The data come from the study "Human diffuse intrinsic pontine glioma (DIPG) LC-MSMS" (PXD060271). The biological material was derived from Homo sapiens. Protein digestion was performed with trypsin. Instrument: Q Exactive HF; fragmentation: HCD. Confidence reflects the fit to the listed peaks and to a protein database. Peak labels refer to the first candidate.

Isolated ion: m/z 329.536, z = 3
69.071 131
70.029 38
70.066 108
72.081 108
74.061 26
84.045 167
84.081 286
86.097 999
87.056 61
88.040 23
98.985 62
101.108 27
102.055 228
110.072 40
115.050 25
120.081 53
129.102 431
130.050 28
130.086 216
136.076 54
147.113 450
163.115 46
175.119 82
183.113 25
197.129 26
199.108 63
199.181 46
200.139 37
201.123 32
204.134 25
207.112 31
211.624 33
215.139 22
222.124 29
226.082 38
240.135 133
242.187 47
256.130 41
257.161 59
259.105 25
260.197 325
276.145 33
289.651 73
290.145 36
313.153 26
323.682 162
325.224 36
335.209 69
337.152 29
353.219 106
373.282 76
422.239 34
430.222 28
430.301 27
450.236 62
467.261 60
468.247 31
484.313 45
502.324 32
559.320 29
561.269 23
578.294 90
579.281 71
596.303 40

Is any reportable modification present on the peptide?
Nope.

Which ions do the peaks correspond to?
y1 +K (147.113) | y1^2 (74.061) | y2 +L (260.197) | y3 +I (373.282) | y4 +E (502.324) | y1-H2O (129.102) | y1-NH3 (130.086) | y2-H2O (242.187) | y4-H2O (484.313) | b2-H2O (240.135) | b3-H2O (353.219) | b4-H2O (467.261) | b4-NH3 (468.247) | b5-H2O (596.303) | a1 (101.108) | imm(E-H2O) (84.045) | imm(K-NH3) (84.081) | imm(L/I) (86.097) | imm(N) (87.056) | imm(E) (102.055)

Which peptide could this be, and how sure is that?
KELNEILK
Confidence: probable
Alternatives: EKLNEILK (outside chance)
Two adjacent residues could be the other way round.

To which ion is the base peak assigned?
The ion at m/z 86.097 is imm(L/I), corresponding to the immonium ion of leucine or isoleucine.

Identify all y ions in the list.
y1, y2, y3 and y4.